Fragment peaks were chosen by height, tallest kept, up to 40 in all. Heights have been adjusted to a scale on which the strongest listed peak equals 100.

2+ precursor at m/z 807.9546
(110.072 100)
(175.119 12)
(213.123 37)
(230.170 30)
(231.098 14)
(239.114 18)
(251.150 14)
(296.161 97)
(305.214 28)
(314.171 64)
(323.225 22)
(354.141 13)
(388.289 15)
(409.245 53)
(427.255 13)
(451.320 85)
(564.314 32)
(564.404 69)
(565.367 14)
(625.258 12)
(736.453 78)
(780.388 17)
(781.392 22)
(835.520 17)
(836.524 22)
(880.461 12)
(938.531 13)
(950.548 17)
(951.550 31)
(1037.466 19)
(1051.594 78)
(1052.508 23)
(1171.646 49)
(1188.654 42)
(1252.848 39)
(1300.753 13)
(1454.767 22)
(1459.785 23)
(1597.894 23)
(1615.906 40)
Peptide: [+42.0106]-AVTLHTDVGDIK[+304.2071] [99%]
Modified residues: acetylation on the N-terminus and a TMTpro tag on K12; Chemical formula: C65[13C]7H120N16[15N]2O23; Error: -0.2 ppm; Intensity explained: 65%; Backbone bonds with an ion: 9 of 11; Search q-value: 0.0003; Measured neutral mass: 1613.895 Da; Order not fixed by the main ion series: A1-V2, G9-D10
Peak identities:
(110.072 100) = imm(H)
(175.119 12) = ?
(213.123 37) = b2+
(230.170 30) = ?
(231.098 14) = ?
(239.114 18) = internal-HT
(251.150 14) = internal-LH
(296.161 97) = b3-H2O+
(305.214 28) = whole tag
(314.171 64) = b3+
(323.225 22) = ?
(354.141 13) = internal-HTD
(388.289 15) = ?
(409.245 53) = b4-H2O+
(427.255 13) = b4+
(451.320 85) = y1+
(564.314 32) = b5+
(564.404 69) = y2+
(565.367 14) = ?
(625.258 12) = ?
(736.453 78) = y4+
(780.388 17) = b7+
(781.392 22) = ?
(835.520 17) = y5+
(836.524 22) = ?
(880.461 12) = ?
(938.531 13) = ?
(950.548 17) = y6+
(951.550 31) = ?
(1037.466 19) = ?
(1051.594 78) = y7+
(1052.508 23) = ?
(1171.646 49) = ?
(1188.654 42) = y8+
(1252.848 39) = ?
(1300.753 13) = ?
(1454.767 22) = ?
(1459.785 23) = ?
(1597.894 23) = ?
(1615.906 40) = ?

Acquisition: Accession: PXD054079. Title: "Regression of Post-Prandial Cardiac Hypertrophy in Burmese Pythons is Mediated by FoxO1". Organism(s): Python bivittatus. Sample details: material: heart ventricle tissue; mixed: pooled feeding timepoints (TMT multiplex). Digestion of the proteins employed trypsin. What were the spectra measured on? Q Exactive HF-X. Note that fragments of known charge are reported as if singly charged.